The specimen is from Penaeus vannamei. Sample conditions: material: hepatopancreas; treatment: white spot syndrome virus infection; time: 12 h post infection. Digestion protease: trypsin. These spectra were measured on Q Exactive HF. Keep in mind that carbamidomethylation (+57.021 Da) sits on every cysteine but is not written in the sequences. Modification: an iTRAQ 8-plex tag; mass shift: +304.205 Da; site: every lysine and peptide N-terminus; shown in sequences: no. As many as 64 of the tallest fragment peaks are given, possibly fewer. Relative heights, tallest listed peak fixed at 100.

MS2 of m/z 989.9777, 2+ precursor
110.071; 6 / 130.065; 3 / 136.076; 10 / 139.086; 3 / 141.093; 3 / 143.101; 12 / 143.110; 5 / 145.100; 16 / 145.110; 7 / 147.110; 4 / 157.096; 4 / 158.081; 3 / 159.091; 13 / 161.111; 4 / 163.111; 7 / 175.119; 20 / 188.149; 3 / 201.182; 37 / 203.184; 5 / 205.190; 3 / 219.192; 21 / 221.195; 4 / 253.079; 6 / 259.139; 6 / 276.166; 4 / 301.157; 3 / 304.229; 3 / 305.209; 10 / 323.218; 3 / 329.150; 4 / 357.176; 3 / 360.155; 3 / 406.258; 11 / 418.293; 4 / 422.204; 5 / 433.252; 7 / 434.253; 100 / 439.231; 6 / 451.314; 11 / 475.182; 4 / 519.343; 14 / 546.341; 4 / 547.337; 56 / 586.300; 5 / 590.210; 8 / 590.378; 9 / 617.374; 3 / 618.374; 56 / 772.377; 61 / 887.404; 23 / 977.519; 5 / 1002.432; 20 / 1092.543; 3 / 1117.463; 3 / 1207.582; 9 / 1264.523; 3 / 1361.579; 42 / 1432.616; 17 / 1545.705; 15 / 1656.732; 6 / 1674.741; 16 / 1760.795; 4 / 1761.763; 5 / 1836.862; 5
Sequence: ELAPFDDDWFYTR [0.99]
Modified residues: only the fixed ones
Calculated mass: 1977.9415 Da
Precursor error: -0.4 ppm
Backbone bonds with an ion: 12 of 12
From protein: Ribosomal protein S19 (C7M84_021500, A0A423S9H1)
Position in protein: 44-56
Observed mass: 1977.941 Da
Fragment ions: imm Y (136.076), imm W (159.091), y1 (175.119), y2-NH3 (259.139), y2 (276.166), int. PFD (360.155), a1 (406.258), y3-NH3 (422.204), b1 (434.253), y3 (439.231), int. PFDD (475.182), a2 (519.343), b2 (547.337), y4 (586.300), int. PFDDD (590.210), a3 (590.378), b3 (618.374), y5 (772.377), y6 (887.404), b6 (977.519), y7 (1002.432), b7 (1092.543), y8 (1117.463), b8 (1207.582), y9 (1264.523), y10 (1361.579), y11 (1432.616), y12 (1545.705)